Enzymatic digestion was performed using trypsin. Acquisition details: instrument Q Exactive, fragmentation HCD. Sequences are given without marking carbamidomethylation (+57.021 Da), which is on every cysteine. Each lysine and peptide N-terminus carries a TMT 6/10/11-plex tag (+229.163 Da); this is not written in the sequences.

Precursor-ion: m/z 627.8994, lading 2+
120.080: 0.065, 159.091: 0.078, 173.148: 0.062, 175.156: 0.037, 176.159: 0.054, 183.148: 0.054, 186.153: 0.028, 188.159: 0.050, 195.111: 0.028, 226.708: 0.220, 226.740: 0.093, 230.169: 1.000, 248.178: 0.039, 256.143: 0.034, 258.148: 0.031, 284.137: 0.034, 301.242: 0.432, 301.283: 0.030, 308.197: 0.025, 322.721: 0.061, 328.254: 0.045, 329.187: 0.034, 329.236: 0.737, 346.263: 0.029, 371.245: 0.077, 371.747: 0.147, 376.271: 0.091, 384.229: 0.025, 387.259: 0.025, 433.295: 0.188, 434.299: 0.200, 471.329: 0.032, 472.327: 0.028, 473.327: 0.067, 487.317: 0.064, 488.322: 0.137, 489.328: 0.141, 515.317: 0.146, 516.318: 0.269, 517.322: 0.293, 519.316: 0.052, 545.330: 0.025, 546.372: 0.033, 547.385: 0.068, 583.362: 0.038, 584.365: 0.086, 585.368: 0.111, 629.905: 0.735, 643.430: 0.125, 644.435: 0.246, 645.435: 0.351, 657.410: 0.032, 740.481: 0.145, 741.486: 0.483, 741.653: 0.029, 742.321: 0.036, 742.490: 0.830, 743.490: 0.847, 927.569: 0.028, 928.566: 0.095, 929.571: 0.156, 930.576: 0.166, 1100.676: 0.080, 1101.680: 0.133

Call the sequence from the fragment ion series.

The precursor appears at m/z 627.8994 with charge 2+; its neutral mass is 1253.784 Da.

Starting from water plus a proton (19.018), the y series reads from the C-terminus:
y1 376.271: +357.253 = K(+229.16)
y2 433.295: +57.024 = G
y3 546.372: +113.077 = L/I
y4 643.430: +97.058 = P
y5 740.481: +97.051 = P
MH+ - last y ion: 514.31 = a gap that may be E + R, or V + W, after taking off the terminal +229.16 (this step gives no order)

b series, N-terminal end first, starting from the mass of a proton (1.007):
b1 329.236: +328.229 = V with the terminal +229.16
b2 515.317: +186.081 = W

The matching sequence is VWPPIGK, which has a calculated mass of 1253.790 Da. The mass differences alone cannot distinguish L from I.

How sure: 99%
Assigned peaks: 230.169 is intact tag, 329.236 is b1, 301.242 is a1, 433.295 is y2, 515.317 is b2, 740.481 is y5, 643.430 is y4, 376.271 is y1, 584.365 is a3, 159.091 is W immonium, 487.317 is a2, 546.372 is y3, 308.197 is int. PPI